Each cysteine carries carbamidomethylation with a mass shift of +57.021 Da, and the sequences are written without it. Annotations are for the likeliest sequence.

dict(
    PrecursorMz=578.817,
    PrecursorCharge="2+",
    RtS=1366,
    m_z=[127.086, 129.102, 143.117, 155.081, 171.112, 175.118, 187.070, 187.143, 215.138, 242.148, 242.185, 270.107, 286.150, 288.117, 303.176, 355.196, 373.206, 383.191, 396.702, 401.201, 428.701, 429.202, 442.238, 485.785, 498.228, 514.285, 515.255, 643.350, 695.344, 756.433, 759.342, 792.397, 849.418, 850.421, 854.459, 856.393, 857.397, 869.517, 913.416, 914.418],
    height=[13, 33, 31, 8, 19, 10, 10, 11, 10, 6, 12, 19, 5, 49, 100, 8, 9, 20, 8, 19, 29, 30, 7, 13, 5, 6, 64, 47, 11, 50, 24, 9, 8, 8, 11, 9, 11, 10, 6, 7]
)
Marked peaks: y1+ 175.118 | y2+ 303.176 | y4+ 515.255 | y5+ 643.350 | y6+ 756.433 | y7+ 869.517 | y8++ 485.785 | b2+ 187.070 | b3+ 288.117 | b4+ 401.201 | b5+ 514.285 | b8+ 854.459 | y2-NH3+ 286.150 | y4-NH3+ 498.228 | b3-H2O+ 270.107 | b4-H2O+ 383.191 | a4+ 373.206 | int TL-CO 187.143 | int TL 215.138 | int LK 242.185
Plausible peptides:
- ADTLLKPDQR 0.99
Share of listed intensity explained: 63%
Bonds covered: 7 of 9
Protein: Titin (Ttn, A2ASS6)
Position in protein: 15516-15525
Taxon: Mus musculus
Residues the ladder does not order: A1-D2, P7-D8

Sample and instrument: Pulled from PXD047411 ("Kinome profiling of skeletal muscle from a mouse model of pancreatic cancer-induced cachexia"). The sample was prepared from Mus musculus. The sample: strain: C57BL/6J; material: quadriceps muscle; extract: multiplexed kinase inhibitor bead enrichment. Digestion protease: trypsin. Mass spectrometer: Q Exactive HF. Fragmentation method: HCD.